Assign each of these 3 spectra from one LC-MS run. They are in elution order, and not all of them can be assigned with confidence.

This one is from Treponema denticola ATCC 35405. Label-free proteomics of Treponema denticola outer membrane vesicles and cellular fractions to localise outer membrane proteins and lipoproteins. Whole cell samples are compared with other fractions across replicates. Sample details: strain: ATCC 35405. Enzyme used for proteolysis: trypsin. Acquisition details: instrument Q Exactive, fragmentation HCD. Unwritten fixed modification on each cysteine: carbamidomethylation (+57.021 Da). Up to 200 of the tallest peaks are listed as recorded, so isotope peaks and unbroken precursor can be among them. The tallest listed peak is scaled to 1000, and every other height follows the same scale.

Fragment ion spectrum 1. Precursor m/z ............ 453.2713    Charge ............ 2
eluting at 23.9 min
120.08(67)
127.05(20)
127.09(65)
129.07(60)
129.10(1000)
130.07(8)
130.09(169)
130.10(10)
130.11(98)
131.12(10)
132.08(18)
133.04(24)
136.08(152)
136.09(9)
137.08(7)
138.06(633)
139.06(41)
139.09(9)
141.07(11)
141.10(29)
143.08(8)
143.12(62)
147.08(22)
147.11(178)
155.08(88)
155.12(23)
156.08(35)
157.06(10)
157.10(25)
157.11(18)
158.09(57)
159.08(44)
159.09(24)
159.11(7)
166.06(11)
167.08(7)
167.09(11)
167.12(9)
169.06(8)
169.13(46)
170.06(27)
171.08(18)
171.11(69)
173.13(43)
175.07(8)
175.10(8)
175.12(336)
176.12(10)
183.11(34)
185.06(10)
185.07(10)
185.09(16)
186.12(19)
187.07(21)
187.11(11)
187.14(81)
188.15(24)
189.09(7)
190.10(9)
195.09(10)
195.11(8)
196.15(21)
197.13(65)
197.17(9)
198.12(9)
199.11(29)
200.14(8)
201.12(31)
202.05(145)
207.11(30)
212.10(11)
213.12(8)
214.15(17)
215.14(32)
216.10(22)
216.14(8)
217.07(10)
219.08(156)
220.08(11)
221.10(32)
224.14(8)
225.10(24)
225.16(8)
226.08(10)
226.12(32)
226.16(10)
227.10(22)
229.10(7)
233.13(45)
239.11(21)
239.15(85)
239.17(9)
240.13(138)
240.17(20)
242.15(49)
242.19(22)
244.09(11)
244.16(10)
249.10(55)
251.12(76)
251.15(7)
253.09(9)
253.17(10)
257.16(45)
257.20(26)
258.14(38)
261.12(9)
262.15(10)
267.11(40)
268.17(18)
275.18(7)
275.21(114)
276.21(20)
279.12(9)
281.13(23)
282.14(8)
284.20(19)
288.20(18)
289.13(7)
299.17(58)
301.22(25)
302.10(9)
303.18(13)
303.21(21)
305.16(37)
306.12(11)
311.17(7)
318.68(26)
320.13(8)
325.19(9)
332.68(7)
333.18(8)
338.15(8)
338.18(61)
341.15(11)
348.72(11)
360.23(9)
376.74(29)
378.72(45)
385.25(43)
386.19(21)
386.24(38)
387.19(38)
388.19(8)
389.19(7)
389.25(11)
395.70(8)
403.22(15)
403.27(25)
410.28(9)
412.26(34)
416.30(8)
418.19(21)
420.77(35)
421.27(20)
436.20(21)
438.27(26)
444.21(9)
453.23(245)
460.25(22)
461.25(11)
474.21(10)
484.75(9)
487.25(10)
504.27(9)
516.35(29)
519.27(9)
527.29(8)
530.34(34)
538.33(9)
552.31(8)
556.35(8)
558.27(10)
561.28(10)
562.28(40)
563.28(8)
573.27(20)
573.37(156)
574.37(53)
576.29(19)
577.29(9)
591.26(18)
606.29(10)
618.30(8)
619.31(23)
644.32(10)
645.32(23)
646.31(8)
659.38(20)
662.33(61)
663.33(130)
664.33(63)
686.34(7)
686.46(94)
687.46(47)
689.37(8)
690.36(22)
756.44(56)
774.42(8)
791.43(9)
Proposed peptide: AM[Oxidation]IGLQKK via the M+1 peak
Confidence: strong, 90%
Matched peaks: y1-H2O+ 129.10, y1-NH3+ 130.09, y1+ 147.11, b2-CH4SO+ 155.08, b2+ 219.08, b2+ iso1 220.08, y2-H2O+ 257.20, b3-CH4SO+ 268.17, y2+ 275.21, y2+ iso1 276.21, b4-CH4SO+ 325.19, y3-H2O+ 385.25, y3-NH3+ 386.24, b4+ 389.19, y3+ 403.27, prec-CH4SO++ 420.77, prec-CH4SO++ iso1 421.27, b5-CH4SO+ 438.27, y4+ 516.35, y5-NH3+ 556.35, y5+ 573.37, y5+ iso1 574.37, y6+ 686.46, y6+ iso1 687.46

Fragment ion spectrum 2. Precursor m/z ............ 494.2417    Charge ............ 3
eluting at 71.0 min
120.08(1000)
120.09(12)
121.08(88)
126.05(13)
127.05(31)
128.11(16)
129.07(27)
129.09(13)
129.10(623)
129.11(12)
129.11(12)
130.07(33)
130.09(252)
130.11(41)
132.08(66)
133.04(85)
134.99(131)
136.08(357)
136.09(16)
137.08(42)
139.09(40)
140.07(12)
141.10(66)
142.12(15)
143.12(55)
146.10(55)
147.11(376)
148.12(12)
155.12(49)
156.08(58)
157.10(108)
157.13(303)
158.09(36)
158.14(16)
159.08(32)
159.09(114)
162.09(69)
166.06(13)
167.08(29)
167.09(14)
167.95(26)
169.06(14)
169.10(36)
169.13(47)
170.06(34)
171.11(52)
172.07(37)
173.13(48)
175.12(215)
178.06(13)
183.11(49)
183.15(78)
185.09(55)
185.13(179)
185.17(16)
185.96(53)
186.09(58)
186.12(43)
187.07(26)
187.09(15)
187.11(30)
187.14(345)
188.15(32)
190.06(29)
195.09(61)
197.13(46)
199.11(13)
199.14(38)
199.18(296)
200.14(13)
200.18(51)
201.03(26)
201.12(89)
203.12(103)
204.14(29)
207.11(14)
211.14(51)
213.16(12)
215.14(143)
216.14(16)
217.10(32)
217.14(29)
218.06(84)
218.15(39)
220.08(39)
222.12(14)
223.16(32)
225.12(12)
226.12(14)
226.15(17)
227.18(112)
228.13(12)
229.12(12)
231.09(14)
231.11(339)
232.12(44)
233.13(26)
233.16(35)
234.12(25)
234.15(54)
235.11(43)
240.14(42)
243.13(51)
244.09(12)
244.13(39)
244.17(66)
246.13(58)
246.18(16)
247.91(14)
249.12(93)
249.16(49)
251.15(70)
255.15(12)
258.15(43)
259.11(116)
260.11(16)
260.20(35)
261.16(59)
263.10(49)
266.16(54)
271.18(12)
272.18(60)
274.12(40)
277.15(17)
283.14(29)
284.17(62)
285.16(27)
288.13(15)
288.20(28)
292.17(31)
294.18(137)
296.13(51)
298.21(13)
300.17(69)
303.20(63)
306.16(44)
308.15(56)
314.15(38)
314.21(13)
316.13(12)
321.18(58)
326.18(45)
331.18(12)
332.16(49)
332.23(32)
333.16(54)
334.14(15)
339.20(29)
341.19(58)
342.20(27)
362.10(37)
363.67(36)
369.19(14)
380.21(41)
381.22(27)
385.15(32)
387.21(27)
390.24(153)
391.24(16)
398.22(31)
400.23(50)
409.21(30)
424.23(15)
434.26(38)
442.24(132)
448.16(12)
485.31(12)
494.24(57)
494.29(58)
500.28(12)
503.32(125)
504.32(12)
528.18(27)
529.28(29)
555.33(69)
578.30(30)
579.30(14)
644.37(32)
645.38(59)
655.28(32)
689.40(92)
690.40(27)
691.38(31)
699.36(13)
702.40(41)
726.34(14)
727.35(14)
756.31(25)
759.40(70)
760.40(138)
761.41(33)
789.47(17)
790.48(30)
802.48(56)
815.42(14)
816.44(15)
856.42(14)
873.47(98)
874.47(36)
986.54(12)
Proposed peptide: EFGCLGNFLTGHK via the M+1 peak
Confidence: very strong, 99%
Matched peaks: Imm-F 120.08, Imm-F iso1 121.08, y1-H2O+ 129.10, y1-NH3+ 130.09, Imm-C(cam) 133.04, y1+ 147.11, y1+ iso1 148.12, a2+ 249.12, b2-H2O+ 259.11, b2-H2O+ iso1 260.11, y2-H2O+ 266.16, y2+ 284.17, internal LGN 285.16, internal TGH 296.13, b3-H2O+ 316.13, b3+ 334.14, y3+ 341.19, y4-H2O+ 424.23, y4+ 442.24, y5+ 555.33, y6+ 702.40, y7+ 816.44, y8+ 873.47, y8+ iso1 874.47, y9+ 986.54

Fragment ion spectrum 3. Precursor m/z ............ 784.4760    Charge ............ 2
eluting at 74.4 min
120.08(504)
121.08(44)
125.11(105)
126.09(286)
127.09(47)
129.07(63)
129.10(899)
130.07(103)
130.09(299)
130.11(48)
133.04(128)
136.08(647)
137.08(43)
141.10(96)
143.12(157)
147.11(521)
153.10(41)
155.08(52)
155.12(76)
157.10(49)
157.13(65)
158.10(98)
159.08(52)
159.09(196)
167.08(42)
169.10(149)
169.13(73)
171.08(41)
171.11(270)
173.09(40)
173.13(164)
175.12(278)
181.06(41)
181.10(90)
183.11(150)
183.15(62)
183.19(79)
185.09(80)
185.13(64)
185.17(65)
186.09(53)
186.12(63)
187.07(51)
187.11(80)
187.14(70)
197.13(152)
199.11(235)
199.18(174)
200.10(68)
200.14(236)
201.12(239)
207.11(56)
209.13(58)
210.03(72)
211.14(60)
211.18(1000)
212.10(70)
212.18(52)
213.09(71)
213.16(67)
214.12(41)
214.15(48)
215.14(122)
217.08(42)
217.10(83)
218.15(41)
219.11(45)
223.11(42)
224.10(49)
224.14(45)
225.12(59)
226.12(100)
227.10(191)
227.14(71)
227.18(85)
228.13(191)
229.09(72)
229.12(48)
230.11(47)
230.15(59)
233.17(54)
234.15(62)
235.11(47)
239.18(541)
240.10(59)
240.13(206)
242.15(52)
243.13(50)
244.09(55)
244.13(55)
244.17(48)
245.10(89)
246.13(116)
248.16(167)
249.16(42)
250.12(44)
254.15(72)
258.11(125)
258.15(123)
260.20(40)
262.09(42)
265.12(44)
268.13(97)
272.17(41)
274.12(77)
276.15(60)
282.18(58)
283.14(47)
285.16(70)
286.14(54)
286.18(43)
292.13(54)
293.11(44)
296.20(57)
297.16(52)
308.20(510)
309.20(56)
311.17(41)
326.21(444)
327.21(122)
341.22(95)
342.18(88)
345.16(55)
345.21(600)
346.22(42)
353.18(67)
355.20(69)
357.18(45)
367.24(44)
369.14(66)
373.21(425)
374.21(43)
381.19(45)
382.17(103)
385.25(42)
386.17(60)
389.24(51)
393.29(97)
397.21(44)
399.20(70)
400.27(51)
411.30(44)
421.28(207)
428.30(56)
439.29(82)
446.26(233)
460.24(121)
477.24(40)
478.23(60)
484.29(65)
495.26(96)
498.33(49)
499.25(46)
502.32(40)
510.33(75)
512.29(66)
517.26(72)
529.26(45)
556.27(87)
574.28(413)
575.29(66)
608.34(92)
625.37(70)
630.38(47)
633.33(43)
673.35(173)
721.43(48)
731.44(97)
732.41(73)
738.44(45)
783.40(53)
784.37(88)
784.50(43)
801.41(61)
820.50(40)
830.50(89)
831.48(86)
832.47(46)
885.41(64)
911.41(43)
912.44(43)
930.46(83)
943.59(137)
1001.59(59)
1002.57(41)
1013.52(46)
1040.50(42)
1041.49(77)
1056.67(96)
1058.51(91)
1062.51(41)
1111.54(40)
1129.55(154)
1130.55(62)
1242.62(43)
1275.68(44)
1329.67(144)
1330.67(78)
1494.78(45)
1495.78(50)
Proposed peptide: [Acetyl]-KNNLILVTAITPTK
Confidence: moderate, 70%
Other possibilities: K[Acetyl]NNLILVTAITPTK - very weak, 15%
Positional isomers that this scan does not fully resolve.
Matched peaks (first sequence): y1-H2O+ 129.10, y1-NH3+ 130.09, y1-H2O+ iso1 130.11, a1+ 143.12, y1+ 147.11, b1+ 171.11, y2-H2O+ 230.15, y2+ 248.16, b2-NH3+ 268.13, b2+ 285.16, internal TAI 286.18, y3-H2O+ 327.21, internal NLI 341.22, internal NNL 342.18, y3+ 345.21, y3+ iso1 346.22, b3-H2O+ 381.19, b3-NH3+ 382.17, internal LVTA 385.25, b3+ 399.20, y4+ 446.26, a4+ 484.29, b4-NH3+ 495.26, b4+ 512.29, b5-NH3+ 608.34, b5+ 625.37, y6+ 630.38, b6-NH3+ 721.43, y7+ 731.44, b7-NH3+ 820.50, y8+ 830.50, y9+ 943.59, y10+ 1056.67